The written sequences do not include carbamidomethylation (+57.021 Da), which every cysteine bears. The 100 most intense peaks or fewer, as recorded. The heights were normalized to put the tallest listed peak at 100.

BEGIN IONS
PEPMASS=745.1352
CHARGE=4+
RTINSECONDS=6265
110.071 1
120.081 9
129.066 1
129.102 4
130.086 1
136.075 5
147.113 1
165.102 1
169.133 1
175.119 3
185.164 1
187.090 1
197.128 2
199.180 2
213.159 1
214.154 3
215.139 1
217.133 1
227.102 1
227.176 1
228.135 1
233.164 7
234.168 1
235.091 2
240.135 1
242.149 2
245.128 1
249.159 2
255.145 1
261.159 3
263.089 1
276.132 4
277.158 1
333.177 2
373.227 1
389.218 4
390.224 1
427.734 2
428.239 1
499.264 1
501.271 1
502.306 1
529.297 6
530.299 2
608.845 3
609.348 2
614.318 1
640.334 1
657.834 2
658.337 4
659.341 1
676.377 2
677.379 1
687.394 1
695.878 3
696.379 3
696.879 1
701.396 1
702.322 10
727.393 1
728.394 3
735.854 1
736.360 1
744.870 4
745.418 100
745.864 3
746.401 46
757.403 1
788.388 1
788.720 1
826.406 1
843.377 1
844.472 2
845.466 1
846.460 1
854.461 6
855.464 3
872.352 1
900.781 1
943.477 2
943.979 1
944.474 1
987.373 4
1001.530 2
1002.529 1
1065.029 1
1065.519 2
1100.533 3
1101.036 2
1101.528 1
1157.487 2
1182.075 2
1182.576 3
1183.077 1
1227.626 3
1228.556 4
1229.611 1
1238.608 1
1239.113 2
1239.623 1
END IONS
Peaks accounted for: y1 = 147.113, y3 = 333.177, y5 = 529.297, y6 = 658.337, y7 = 757.403, y8 = 854.461, y8^2 = 427.734, y9 = 1001.530, y9^2 = 501.271, y11 = 1227.626, y11^2 = 614.318, y17^2 = 943.477, y19^2 = 1065.029, y20^2 = 1100.533, y21^2 = 1182.075, y21^3 = 788.388, y22^2 = 1238.608, b2 = 261.159, b3 = 389.218, b4 = 502.306, y1-H2O = 129.102, y1-NH3 = 130.086, y6-H2O = 640.334, y22-H2O^2 = 1229.611, a2 = 233.164, internal PV-CO = 169.133, internal PV = 197.128, internal IL-CO = 199.180, internal QI-CO = 214.154, internal FP-CO = 217.133, internal EP = 227.102, internal IL = 227.176, internal QI = 242.149, internal FP = 245.128, internal FQ = 276.132, immonium F = 120.081, immonium Y = 136.075, a2 iso1 = 234.168, b3 iso1 = 390.224, y8^2 iso1 = 428.239, y5 iso1 = 530.299, y6 iso1 = 659.341, y21^3 iso1 = 788.720, y8 iso1 = 855.464, y17^2 iso1 = 943.979, y17^2 iso2 = 944.474, y9 iso1 = 1002.529, y20^2 iso1 = 1101.036, y20^2 iso2 = 1101.528, y21^2 iso1 = 1182.576, y21^2 iso2 = 1183.077, y22^2 iso1 = 1239.113, y22^2 iso2 = 1239.623
Putative peptide: IFQILYANEGESKKEPEFPVEPVGEK
ID confidence: confident, 99%
Modified residues: none
Chemical formula: C137H209N31O43
Calculated mass: 2976.5121 Da
Cleavages seen: 15 of 25
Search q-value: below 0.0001
Species: Mus musculus
Residues the ladder does not order: I1-F2, N8-E9, G10-E15, P16-E17, P22-V23, G24-E25

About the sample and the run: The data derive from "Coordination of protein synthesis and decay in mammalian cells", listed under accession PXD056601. The sample originates from Mus musculus. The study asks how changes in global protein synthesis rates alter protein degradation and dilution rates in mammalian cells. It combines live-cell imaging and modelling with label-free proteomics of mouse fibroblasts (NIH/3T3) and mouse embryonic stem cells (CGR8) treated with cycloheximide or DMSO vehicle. Peptides were produced with trypsin as the protease. Instrument: Orbitrap Exploris 480, HCD.